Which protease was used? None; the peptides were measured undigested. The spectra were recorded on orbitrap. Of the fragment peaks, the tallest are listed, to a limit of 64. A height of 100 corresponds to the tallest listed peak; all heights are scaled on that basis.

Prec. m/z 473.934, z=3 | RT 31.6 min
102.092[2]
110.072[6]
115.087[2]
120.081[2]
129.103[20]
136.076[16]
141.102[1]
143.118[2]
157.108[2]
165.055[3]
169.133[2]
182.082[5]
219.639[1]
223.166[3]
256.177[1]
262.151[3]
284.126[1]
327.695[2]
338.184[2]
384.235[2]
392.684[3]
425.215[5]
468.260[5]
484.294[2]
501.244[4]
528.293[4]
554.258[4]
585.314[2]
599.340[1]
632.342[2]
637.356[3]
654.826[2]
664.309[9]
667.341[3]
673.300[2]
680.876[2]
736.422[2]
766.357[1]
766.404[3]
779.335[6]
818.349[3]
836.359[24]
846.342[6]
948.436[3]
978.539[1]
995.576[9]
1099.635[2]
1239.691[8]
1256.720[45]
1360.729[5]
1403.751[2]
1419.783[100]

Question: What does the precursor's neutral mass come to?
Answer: Neutral mass = 3 × (m/z − 1.00728) = 1418.780 Da.

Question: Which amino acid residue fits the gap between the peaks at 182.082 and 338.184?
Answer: A gap of 156.102 fits arginine (R), residue mass 156.101.

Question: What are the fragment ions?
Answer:
136.076 immonium Y
182.082 y1+
256.177 b2+
327.695 b6++
338.184 y2+
384.235 b3+
425.215 y3+
468.260 p-NH3+++
554.258 y4+
632.342 y11++
637.356 b6-NH3+
667.341 y5+
736.422 b7-NH3+
766.404 y6+
978.539 b9-NH3+
995.576 b9+
1419.783 p+

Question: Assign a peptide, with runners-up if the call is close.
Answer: RVQGGRVIESRY
Confidence: 0.99
Competing matches: -

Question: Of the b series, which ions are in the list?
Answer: b2, b3, b6 and b9.